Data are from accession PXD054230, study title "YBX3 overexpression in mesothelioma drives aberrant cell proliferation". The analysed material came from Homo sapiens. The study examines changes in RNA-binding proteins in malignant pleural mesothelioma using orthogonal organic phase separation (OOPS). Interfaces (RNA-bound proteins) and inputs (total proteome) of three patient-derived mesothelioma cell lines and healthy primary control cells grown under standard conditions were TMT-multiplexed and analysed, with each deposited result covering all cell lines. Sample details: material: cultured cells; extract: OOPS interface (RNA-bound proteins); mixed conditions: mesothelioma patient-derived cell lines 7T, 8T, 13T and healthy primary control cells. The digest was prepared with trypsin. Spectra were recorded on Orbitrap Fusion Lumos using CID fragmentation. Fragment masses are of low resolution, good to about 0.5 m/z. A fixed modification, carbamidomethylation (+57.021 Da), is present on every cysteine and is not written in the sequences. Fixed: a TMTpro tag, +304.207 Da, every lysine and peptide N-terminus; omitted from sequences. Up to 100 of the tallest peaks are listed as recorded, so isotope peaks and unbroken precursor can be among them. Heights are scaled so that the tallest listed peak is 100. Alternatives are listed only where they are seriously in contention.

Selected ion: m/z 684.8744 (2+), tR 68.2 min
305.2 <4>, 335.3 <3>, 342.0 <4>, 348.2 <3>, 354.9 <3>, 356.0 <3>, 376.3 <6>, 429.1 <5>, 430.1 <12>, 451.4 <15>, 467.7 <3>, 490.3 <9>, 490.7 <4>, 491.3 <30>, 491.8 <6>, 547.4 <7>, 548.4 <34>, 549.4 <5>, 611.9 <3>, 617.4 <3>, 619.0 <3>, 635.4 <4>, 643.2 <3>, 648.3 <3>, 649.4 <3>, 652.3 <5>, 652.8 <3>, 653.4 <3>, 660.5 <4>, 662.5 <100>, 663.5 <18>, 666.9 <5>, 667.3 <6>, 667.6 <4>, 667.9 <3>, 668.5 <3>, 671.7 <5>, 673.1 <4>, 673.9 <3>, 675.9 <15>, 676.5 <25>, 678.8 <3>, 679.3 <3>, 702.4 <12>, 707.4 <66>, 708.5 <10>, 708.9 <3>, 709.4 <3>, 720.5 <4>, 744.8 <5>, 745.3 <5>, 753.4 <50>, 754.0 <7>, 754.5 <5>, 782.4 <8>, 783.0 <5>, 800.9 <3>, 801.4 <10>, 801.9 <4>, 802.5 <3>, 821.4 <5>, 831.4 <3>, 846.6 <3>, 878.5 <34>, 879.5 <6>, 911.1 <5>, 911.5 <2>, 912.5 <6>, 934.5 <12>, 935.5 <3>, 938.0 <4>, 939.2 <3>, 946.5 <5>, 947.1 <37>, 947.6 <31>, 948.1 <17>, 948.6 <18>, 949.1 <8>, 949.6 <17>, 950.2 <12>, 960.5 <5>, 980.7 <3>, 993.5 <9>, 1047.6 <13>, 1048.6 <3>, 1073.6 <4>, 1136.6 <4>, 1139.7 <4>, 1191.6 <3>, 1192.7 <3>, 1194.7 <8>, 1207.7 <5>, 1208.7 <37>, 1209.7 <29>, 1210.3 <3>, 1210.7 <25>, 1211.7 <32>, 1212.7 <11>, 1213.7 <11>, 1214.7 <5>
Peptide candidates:
* ADTDGGLIFR (prob. 99%)
PTMs: only the fixed ones
Elemental formula: C54[13C]7H98N14[15N]2O19
Calculated mass: 1367.7370 Da
Error: -2.0 ppm
Explained intensity: 37%
Backbone bonds with an ion: 7 of 9
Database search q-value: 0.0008
Organism: Homo sapiens
Stretches of unproven order: T3-D4
Annotated peaks: y4 548.4, y6 662.5, y8 878.5, y9 993.5, b1 376.3, b2 491.3, b4 707.4, b6 821.4, b7 934.5, b8 1047.6, b9 1194.7, y2-NH3 305.2, a4 679.3, parent-H2O++ 675.9, y4 isotope 549.4, y6 isotope 663.5, b4 isotope 708.5, y8 isotope 879.5, b7 isotope 935.5, b8 isotope 1048.6